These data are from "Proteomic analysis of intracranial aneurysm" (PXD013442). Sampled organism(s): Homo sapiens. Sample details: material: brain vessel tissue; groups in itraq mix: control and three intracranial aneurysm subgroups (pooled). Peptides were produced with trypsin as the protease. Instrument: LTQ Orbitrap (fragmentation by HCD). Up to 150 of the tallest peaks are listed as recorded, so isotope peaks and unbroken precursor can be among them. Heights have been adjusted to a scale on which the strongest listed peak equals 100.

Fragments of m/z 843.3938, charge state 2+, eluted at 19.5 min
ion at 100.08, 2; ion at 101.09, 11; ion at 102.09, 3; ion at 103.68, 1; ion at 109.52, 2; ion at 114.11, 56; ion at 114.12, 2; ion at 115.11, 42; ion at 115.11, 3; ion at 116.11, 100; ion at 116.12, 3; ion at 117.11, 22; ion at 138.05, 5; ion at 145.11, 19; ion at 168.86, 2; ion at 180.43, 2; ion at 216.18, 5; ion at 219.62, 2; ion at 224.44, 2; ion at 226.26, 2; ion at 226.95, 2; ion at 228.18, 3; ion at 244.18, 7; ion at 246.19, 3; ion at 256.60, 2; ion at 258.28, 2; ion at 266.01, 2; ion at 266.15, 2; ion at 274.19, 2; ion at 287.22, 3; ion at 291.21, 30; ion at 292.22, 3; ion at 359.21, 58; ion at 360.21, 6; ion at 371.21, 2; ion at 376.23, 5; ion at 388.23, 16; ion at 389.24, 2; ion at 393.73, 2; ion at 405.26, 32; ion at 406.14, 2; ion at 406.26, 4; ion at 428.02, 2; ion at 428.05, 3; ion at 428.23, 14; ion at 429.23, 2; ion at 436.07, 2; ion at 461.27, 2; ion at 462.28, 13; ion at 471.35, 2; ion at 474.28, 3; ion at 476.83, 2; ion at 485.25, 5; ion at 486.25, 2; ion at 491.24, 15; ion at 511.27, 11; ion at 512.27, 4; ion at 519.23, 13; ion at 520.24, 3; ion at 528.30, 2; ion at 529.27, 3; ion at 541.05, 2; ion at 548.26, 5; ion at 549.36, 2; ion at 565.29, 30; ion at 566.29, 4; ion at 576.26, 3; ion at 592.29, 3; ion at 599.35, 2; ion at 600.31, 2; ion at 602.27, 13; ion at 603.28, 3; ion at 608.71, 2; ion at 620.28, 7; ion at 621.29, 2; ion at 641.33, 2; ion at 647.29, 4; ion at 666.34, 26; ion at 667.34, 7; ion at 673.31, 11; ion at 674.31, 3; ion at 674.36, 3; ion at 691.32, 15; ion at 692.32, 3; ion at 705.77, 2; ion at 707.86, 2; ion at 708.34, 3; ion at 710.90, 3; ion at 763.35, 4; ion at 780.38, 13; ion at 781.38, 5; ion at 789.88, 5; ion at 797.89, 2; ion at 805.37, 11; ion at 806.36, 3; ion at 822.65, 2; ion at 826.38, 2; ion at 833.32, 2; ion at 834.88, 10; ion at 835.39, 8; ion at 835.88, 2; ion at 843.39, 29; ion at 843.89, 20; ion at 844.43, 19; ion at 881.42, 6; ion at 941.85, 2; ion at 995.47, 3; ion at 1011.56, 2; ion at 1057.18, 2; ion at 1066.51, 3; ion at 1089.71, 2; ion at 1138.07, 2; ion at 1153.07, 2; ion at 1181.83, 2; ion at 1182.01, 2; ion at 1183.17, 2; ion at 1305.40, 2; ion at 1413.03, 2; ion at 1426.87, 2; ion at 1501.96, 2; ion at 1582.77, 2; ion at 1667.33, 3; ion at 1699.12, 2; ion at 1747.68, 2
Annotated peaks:
291.21  y1
405.26  y2
565.29  y3
666.34  y4
780.38  y5
881.42  y6
995.47  y7
1066.51  y8
244.18  b1
359.21  b2
519.23  b3
620.28  b4
691.32  b5
805.37  b6
274.19  y1-NH3
388.23  y2-NH3
548.26  y3-NH3
763.35  y5-NH3
602.27  b4-H2O
673.31  b5-H2O
216.18  a1
491.24  a3
592.29  a4
834.88  parent-NH3++
843.39  parent++
145.11  tag ion
114.11  reporter ion
114.12  reporter ion
115.11  reporter ion
115.11  reporter ion
116.11  reporter ion
116.12  reporter ion
117.11  reporter ion
292.22  y1 isotope
360.21  b2 isotope
389.24  y2-NH3 isotope
406.26  y2 isotope
520.24  b3 isotope
566.29  y3 isotope
603.28  b4-H2O isotope
621.29  b4 isotope
667.34  y4 isotope
692.32  b5 isotope
781.38  y5 isotope
806.36  b6 isotope
835.39  parent-NH3++ isotope
843.89  parent++ isotope
Candidate peptides:
1) [iTRAQ4plex]-VDC[Carbamidomethyl]TANTNTC[Carbamidomethyl]NK[iTRAQ4plex], near certain
Monoisotopic mass: 1684.7752 Da
Mass error: -1.3 ppm
Organism: Homo sapiens
Measured neutral mass: 1684.773 Da
Order not shown by the fragments: none